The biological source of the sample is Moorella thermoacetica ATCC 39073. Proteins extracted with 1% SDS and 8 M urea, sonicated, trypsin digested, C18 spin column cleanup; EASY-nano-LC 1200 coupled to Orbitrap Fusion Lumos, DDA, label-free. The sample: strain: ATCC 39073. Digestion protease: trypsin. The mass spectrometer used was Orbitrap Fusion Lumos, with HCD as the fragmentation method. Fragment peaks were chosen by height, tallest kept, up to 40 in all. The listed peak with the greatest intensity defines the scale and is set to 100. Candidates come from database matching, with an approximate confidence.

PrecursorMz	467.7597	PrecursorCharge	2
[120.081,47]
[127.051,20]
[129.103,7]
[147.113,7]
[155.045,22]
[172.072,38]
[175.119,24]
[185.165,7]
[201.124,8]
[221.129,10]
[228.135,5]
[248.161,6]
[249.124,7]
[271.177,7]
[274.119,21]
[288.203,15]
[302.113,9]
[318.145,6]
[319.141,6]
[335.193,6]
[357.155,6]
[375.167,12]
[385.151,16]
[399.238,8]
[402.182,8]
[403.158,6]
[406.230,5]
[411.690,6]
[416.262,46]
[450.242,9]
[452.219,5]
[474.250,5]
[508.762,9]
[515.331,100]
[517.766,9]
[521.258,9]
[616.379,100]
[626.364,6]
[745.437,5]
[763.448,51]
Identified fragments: 175.119 y1 +R, 288.203 y2 +I, 416.262 y3 +Q, 515.331 y4 +V, 616.379 y5 +T, 763.448 y6 +F, 172.072 b2 +GN, 319.141 b3 +F, 271.177 y2-17, 399.238 y3-17, 745.437 y6-18, 155.045 b2-17, 302.113 b3-17, 402.182 b4-18, 403.158 b4-17, 201.124 internal-TV, 221.129 internal-FT-28, 228.135 internal-VQ, 249.124 internal-FT, 120.081 immonium F
First choice: GNFTVQIR
Match confidence: 99%
Formula: C41H67N13O12; Calculated monoisotopic mass: 933.5032 Da; Mass error: +1.7 ppm; Share of listed intensity explained: 75%; Backbone bonds with an ion: 6 of 7; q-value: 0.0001